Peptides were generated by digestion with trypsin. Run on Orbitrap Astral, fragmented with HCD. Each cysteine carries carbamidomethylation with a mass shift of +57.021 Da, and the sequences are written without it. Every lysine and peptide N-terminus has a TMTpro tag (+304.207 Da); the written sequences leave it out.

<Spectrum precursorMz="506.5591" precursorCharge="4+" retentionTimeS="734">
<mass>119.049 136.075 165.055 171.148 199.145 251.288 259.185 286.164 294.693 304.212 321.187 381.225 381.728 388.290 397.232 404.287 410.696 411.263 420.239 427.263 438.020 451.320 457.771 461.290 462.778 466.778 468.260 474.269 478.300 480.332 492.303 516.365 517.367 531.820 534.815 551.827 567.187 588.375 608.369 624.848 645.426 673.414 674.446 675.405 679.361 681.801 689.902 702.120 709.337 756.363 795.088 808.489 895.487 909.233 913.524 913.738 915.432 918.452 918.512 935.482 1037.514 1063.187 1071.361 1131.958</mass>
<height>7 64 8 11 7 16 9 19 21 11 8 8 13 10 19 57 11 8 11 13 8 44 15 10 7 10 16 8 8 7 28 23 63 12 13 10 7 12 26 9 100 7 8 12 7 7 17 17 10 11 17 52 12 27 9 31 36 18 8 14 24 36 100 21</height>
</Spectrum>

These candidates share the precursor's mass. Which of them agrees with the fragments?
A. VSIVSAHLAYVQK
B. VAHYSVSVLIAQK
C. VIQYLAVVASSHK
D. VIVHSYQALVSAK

Candidate C.

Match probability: 0.99
Annotated peaks: 451.32 y1; 588.38 y2; 294.69 y2++; 675.41 y3; 381.73 y4++; 466.78 y6++; 551.83 y8++; 608.37 y9++; 689.90 y10++; 404.29 b1; 517.37 b2; 645.43 b3; 808.49 b4; 457.77 y6-H2O++; 171.15 int(VV-CO); 199.15 int(VV); 136.08 immonium Y